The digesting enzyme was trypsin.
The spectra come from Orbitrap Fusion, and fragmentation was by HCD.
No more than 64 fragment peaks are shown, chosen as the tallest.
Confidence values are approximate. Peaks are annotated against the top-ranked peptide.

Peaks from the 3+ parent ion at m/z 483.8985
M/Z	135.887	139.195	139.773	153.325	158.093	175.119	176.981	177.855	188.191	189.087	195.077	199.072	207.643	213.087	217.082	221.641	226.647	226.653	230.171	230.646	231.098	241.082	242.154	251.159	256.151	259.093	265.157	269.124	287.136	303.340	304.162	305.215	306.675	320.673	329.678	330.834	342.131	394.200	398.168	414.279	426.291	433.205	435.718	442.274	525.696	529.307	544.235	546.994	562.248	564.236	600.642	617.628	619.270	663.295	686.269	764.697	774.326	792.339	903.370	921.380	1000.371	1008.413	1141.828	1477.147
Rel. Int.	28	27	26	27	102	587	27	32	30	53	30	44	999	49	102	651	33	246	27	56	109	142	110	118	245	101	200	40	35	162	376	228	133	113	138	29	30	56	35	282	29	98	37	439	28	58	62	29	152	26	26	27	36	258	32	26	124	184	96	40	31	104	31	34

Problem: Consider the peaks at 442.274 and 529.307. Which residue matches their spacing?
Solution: The difference is 87.033, which corresponds to serine (S), residue mass 87.032.

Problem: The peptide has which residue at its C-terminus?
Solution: The residue is arginine (R).

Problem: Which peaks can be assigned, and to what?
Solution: 158.093 -> y1-NH3 | 175.119 -> y1 | 189.087 -> int(SE-CO) | 199.072 -> int(SE-H2O) | 213.087 -> int(ET-H2O) | 217.082 -> int(SE) | 221.641 -> b1 2+ | 231.098 -> int(ET) | 241.082 -> int(EE-H2O) | 256.151 -> b2-H2O 2+ | 259.093 -> int(EE) | 265.157 -> b2 2+ | 287.136 -> y2-NH3 | 304.162 -> y2 | 305.215 -> whole tag | 320.673 -> b3-H2O 2+ | 329.678 -> b3 2+ | 394.200 -> b4 2+ | 414.279 -> a1 | 433.205 -> y3 | 435.718 -> b5-H2O 2+ | 442.274 -> b1 | 529.307 -> b2 | 544.235 -> y4-H2O | 562.248 -> y4 | 663.295 -> y5 | 774.326 -> y6-H2O | 792.339 -> y6 | 903.370 -> y7-H2O | 921.380 -> y7 | 1008.413 -> y8

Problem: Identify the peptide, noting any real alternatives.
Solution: [+304.2071]-HSEETEEER (prob. 99%)

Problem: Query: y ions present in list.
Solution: y1, y2, y3, y4, y5, y6, y7 and y8.

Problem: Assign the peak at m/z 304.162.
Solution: At m/z 304.162 the ion is y2, which denotes the last 2 residues (ER), charge 1+.

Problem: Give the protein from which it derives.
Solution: Secretogranin-1 (Chgb, O35314), residues 396 to 404.